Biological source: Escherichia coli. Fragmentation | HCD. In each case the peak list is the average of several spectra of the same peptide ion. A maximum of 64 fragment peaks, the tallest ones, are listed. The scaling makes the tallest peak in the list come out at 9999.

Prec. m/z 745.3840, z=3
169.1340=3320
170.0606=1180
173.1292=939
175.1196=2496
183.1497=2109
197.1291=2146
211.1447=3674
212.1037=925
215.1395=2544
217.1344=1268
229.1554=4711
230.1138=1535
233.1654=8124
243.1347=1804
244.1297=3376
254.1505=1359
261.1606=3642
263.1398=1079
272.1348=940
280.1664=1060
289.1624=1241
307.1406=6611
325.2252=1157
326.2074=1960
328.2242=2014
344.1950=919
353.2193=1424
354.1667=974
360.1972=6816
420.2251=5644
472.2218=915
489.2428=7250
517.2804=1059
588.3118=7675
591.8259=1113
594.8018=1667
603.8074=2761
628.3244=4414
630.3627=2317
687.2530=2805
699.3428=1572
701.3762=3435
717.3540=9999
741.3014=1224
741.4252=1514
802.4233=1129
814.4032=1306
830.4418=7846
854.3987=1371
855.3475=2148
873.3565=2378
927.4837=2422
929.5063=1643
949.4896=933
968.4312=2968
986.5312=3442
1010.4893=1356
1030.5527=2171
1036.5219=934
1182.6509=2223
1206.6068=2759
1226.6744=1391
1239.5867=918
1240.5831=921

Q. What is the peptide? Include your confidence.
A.
* IFTED(+45.99)GVSIPVTVIEVEANR - 99%

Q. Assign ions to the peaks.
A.
  717.3540 y6
  233.1654 a2
  830.4418 y7
  588.3118 y5
  489.2428 y4
  360.1972 y3
  261.1606 b2
  244.1297 internal GVS
  175.1196 y1
  1030.5527 y9
  929.5063 y8
  699.3428 y6-H2O
  1226.6744 y11
  289.1624 y2
  272.1348 y2-NH3
  344.1950 b3-H2O

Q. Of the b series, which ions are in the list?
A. b2.

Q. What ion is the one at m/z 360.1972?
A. The annotation at m/z 360.1972 is y3, which stands for the last 3 residues (ANR), charge 1+.

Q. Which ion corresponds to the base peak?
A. You are looking at y6 at m/z 717.3540, which corresponds to the last 6 residues (EVEANR), charge 1+.

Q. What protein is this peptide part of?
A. Large ribosomal subunit protein uL3 (rplC, P60438), residues 14 to 33.